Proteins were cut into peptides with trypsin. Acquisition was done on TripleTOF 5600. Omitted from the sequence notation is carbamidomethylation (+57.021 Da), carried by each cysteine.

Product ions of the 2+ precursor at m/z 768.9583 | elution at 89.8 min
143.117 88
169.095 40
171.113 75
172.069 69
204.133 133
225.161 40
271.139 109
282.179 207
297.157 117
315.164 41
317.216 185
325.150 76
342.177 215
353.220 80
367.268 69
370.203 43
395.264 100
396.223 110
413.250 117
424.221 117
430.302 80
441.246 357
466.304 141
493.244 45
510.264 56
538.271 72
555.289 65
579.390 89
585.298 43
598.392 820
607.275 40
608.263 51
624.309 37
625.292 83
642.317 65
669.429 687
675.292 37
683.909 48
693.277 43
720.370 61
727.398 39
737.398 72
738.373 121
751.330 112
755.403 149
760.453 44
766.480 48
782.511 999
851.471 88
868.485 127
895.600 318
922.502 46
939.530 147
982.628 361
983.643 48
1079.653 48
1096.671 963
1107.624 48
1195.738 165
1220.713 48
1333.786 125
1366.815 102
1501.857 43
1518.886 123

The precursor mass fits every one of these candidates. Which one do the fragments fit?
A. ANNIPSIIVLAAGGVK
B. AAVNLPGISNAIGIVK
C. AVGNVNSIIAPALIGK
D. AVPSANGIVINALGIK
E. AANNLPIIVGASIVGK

C: AVGNVNSIIAPALIGK. Series b and y, matched ions: 1 for A, 0 for B, 23 for C, 7 for D and 2 for E.

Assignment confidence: 0.99
Fragment ions:
143.117 → a2
169.095 → internal AP
171.113 → b2
204.133 → y2
271.139 → internal VGN
282.179 → internal IAP
297.157 → internal NSI-H2O
315.164 → internal NSI
317.216 → y3
325.150 → b4-NH3
342.177 → b4
353.220 → internal IAPA
395.264 → internal IIAP
413.250 → a5
424.221 → b5-NH3
430.302 → y4
441.246 → b5
555.289 → b6
598.392 → y6
624.309 → b7-H2O
625.292 → b7-NH3
642.317 → b7
669.429 → y7
683.909 → y14++
737.398 → b8-H2O
738.373 → b8-NH3
755.403 → b8
760.453 → precursor-NH3++
782.511 → y8
851.471 → b9-NH3
868.485 → b9
895.600 → y9
922.502 → b10-NH3
939.530 → b10
982.628 → y10
1079.653 → y11-NH3
1096.671 → y11
1107.624 → b12
1195.738 → y12
1220.713 → b13
1333.786 → b14
1366.815 → y14